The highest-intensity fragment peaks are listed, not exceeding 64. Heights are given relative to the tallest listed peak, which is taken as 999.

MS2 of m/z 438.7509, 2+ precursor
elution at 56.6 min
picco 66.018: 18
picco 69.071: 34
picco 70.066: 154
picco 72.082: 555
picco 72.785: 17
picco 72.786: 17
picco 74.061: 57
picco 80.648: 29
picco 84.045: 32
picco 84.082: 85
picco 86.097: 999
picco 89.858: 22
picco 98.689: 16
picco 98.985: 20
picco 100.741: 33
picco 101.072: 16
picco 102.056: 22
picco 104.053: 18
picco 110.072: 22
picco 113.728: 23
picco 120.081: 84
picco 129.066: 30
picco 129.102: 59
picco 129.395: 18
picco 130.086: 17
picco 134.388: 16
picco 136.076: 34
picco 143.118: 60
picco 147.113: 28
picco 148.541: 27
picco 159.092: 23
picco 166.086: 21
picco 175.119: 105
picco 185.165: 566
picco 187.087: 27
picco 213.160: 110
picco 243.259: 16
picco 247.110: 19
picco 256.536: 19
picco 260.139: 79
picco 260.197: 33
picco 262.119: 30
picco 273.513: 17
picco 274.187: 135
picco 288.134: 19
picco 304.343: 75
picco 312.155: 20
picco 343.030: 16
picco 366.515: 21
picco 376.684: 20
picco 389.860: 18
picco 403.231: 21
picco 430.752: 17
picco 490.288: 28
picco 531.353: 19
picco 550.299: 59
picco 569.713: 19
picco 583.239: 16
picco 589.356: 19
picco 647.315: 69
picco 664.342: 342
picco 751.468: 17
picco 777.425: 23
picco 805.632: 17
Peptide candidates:
1. VINFEVR | confident
Mods: none; Calculated mass: 875.4865 Da; Precursor error: +0.8 ppm; Intensity explained: 68%; Backbone bonds with an ion: 6 of 6; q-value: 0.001
Annotated peaks:
ion	m/z
y1	175.119
y2	274.187
y3	403.231
y4	550.299
y5	664.342
y6	777.425
b2	213.160
y5-NH3	647.315
a2	185.165
internal-NF	262.119
immonium V	72.082
immonium E-H2O	84.045
immonium L/I	86.097
immonium E	102.056
immonium F	120.081

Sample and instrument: Protease used: trypsin. Analysis was carried out on Q Exactive.